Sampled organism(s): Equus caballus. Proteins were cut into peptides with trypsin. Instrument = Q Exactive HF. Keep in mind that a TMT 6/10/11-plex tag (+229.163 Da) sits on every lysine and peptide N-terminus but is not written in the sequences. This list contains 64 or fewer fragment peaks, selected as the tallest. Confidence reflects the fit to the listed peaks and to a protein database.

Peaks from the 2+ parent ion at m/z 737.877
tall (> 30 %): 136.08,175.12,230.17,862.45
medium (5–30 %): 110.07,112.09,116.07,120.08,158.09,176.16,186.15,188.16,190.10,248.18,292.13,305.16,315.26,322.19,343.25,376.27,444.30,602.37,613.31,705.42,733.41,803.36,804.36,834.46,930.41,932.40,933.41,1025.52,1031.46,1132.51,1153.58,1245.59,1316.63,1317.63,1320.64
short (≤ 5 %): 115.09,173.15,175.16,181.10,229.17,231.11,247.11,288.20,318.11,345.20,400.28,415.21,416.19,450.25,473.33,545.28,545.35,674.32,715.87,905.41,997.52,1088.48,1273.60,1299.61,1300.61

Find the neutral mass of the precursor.
It is 1473.739 Da, since (m/z − 1.00728) × 2 gives that value.

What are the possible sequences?
LTTGMEYQFR
Confidence: 99%
Runners-up: none close

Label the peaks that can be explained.
230.17 [tag ion], 175.12 [y(1)], 862.45 [b(6)], 136.08 [imm. Y], 343.25 [b(1)], 315.26 [a(1)], 613.31 [y(4)], 1132.51 [y(9)], 120.08 [imm. F], 158.09 [y(1)-17], 733.41 [b(5)], 602.37 [b(4)], 322.19 [y(2)], 305.16 [y(2)-17], 444.30 [b(2)], 1025.52 [b(7)], 1031.46 [y(8)], 930.41 [y(7)], 834.46 [a(6)], 292.13 [int YQ], 705.42 [a(5)], 1153.58 [b(8)], 112.09 [imm. R-17], 545.35 [b(3)], 997.52 [a(7)], 450.25 [y(3)], 318.11 [int GME]

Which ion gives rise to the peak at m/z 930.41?
m/z 930.41 is y(7): the last 7 residues (GMEYQFR), charge 1+.

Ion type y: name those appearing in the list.
y1, y2, y3, y4, y7, y8 and y9.

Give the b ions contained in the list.
b1, b2, b3, b4, b5, b6, b7 and b8.

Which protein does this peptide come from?
Titin (TTN, A0A5F5PKC5), residues 22113 to 22122.